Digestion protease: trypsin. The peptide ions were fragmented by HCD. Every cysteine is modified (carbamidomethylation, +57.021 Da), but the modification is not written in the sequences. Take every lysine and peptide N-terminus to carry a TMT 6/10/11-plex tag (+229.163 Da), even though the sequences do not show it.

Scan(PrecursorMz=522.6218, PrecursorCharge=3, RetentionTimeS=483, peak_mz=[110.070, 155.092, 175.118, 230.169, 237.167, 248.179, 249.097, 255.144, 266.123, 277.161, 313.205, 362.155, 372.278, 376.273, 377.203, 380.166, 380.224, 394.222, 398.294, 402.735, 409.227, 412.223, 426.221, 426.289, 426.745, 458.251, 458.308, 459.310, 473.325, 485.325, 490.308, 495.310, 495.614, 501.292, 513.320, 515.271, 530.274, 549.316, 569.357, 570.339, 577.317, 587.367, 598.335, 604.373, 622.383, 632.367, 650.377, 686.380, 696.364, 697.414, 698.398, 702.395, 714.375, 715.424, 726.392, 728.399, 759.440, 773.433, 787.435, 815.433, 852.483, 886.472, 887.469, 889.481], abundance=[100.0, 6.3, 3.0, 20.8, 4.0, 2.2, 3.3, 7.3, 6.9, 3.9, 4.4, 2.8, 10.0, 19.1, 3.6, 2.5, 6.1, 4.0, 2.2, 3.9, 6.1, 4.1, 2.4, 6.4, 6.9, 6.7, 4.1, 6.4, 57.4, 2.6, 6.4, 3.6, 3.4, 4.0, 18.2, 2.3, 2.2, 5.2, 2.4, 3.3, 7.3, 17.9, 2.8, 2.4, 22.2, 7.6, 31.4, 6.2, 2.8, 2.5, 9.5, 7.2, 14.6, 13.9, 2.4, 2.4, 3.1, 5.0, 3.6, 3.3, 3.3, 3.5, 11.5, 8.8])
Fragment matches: y_1 376.273, y_2 473.325, y_2²⁺ 237.167, y_3 587.367, y_4 715.424, y_5 852.483, y_5²⁺ 426.745, b_1 377.203, b_3 577.317, b_4 714.375, b_5²⁺ 426.221, y_3-H2O 569.357, y_3-NH3 570.339, y_4-H2O 697.414, y_4-NH3 698.398, y_7-NH3²⁺ 530.274, b_2-CH4SO 426.289, b_3-CH4SO 513.320, b_4-CH4SO 650.377, b_4-H2O 696.364, b_5-CH4SO 787.435, a_4 686.380, precursor-CH4SO³⁺ 501.292, internal HQ 266.123, internal SHH 362.155, internal HQN 380.166, immonium H 110.070, whole tag 230.169
Interpretation: M[Oxidation]ISHHQNPK
Probability: 99%
Not ruled out: none in contention
Chemical formula: C62[13C]8H114N18[15N]2O18S
Precursor mass error: -7.3 ppm
Bond coverage: 7 of 8
Order taken from the database: I2-S3